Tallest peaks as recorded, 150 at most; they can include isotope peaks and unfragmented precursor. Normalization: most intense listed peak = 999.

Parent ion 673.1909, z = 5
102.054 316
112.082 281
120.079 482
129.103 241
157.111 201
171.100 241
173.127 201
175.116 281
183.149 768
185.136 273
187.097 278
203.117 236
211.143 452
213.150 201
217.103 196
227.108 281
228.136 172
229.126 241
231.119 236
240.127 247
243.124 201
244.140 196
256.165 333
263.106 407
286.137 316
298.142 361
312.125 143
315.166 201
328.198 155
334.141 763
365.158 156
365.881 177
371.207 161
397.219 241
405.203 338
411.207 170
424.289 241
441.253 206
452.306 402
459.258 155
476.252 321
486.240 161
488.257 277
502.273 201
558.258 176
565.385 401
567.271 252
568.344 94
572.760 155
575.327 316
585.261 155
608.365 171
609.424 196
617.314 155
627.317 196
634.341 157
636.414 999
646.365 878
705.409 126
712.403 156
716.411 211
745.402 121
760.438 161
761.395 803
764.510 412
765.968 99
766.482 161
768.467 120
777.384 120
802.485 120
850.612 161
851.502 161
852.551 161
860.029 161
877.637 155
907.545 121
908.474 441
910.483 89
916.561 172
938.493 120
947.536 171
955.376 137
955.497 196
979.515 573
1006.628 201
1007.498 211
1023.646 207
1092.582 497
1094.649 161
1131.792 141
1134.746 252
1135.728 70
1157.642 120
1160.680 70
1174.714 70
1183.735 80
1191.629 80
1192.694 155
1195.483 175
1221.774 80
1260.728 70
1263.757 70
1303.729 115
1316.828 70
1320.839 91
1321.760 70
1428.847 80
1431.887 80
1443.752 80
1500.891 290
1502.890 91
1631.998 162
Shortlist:
1. RVPVIAKLEKPEAVTSLEPIVLAFDAVMVAR [0.99]
Modified residues: none
Matched intensity: 38%
Bonds covered: 19 of 30
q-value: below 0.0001
From protein: Pyruvate kinase (pyk, Q46078)
Precursor neutral mass: 3360.918 Da
Order taken from the database: R1-V4, L8-E9, P11-A13, E18-I20, V27-A30
Interpreted peaks: 175.116 y1 | 575.327 y5 | 646.365 y6 | 761.395 y7 | 908.474 y8 | 979.515 y9 | 1092.582 y10 | 1191.629 y11 | 452.306 b4 | 565.385 b5 | 636.414 b6 | 764.510 b7 | 1006.628 b9 | 1134.746 b10 | 1431.887 b13 | 765.968 b14++ | 1631.998 b15 | 860.029 b16++ | 916.561 b17++ | 229.126 y2-NH3 | 328.198 y3-NH3 | 120.079 b2-NH3++ | 851.502 b16-NH3++ | 907.545 b17-H2O++ | 286.137 int DAV | 334.141 int AFD | 102.054 E immonium

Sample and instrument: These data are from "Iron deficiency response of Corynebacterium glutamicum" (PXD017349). Organism(s): Corynebacterium glutamicum ATCC 13032. Conditions of this sample: strain: ATCC 13032; genotype: wild type; material: cells; medium: glucose minimal medium; time: late exponential phase; treatment: regular iron; dose: 36 µM iron. Proteolysis: trypsin. The experiment used TripleTOF 6600 as its mass spectrometer.